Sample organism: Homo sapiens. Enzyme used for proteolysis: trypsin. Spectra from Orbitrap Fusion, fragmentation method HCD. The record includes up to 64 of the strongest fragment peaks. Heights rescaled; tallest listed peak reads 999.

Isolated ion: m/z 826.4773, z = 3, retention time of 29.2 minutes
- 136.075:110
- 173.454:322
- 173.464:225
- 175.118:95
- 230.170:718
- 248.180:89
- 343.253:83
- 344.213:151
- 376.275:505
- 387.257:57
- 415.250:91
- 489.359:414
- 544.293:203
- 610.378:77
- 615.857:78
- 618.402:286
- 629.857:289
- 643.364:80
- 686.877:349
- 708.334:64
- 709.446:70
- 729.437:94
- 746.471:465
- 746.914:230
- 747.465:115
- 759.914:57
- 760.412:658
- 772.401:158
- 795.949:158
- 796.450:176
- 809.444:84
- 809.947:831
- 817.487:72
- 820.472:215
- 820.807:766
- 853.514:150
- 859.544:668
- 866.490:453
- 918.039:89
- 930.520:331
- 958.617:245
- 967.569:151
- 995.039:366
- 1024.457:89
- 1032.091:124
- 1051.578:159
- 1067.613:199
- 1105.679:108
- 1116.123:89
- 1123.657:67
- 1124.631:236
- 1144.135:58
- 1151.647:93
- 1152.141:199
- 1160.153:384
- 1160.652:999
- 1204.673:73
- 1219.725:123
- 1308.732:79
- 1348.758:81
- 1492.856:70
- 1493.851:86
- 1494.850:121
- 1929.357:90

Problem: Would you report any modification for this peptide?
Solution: Yes, namely a TMT 6/10/11-plex tag on the N-terminus, a TMT 6/10/11-plex tag on K6 and a TMT 6/10/11-plex tag on K15.

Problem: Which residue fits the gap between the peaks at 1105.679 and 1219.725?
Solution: It works out to 114.046, which fits asparagine (N) (residue mass 114.043).

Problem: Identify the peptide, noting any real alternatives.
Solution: (+229.16)-NAEVEK(+229.16)ENFVIQELK(+229.16)
Estimated confidence: confident, 99%
Other possibilities: nothing close

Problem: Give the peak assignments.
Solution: {"230.170": "whole tag", "344.213": "b1", "376.275": "y1", "387.257": "a2", "415.250": "b2", "489.359": "y2", "544.293": "b3", "618.402": "y3", "629.857": "b7(2+)", "643.364": "b4", "686.877": "b8(2+)", "729.437": "y4-NH3", "760.412": "b9(2+)", "772.401": "b5", "809.947": "b10(2+)", "820.472": "precursor-H2O(3+)", "820.807": "precursor-NH3(3+)", "853.514": "y10(2+)", "859.544": "y5", "866.490": "b11(2+)", "918.039": "y11(2+)", "930.520": "b12(2+)", "958.617": "y6", "967.569": "y12(2+)", "995.039": "b13(2+)", "1032.091": "y13(2+)", "1051.578": "b14(2+)", "1067.613": "y14(2+)", "1105.679": "y7", "1219.725": "y8", "1348.758": "y9"}

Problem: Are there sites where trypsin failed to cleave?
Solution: missed=1; after K6.

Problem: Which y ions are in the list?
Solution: y1, y2, y3, y5, y6, y7, y8, y9, y10, y11, y12, y13 and y14.

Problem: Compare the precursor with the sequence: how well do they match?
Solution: Theoretical m/z = 826.4788, thus error = -1.8 ppm.